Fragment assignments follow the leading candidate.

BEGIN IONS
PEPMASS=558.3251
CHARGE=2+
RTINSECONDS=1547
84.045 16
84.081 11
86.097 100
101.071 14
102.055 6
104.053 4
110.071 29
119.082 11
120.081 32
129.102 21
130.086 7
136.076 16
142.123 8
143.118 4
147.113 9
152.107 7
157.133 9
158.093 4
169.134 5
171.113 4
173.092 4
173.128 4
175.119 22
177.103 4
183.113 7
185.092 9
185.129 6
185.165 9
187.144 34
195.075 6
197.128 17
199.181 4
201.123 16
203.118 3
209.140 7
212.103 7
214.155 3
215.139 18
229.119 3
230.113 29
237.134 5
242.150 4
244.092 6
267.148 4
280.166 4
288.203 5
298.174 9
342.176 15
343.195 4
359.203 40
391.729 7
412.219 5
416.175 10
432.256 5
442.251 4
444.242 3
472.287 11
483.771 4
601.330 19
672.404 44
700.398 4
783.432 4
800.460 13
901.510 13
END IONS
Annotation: 175.119 = y1 +R, 359.203 = y3 +PS, 472.287 = y4 +I, 280.166 = y5++ +S, 672.404 = y6 +L, 800.460 = y7 +Q, 901.510 = y8 +T, 215.139 = b2 +LT, 444.242 = b4 +TQ, 158.093 = y1-NH3, 342.176 = y3-NH3, 783.432 = y7-NH3, 391.729 = y7-H2O++, 442.251 = y8-H2O++, 197.128 = b2-H2O, 298.174 = b3-H2O, 187.144 = a2, 173.128 = internal LS-CO, 183.113 = internal LS-H2O, 185.092 = internal PS, 201.123 = internal LS, 212.103 = internal TQ-H2O, 214.155 = internal QL-CO, 230.113 = internal TQ, 242.150 = internal QL, 343.195 = internal TQL, 84.045 = imm Q-NH3, 86.097 = imm L/I, 101.071 = imm Q
Peptide call: LTTQLSIPSR
Match probability: 99%
Lower-ranked matches: -
Chemical formula: C48H86N14O16; Theoretical neutral mass: 1114.6346 Da; Bonds covered: 7 of 9; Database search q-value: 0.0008; Stretches of unproven order: L1-T2, P8-S9

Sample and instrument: Protein digestion was performed with trypsin. The experiment used Q Exactive as its mass spectrometer.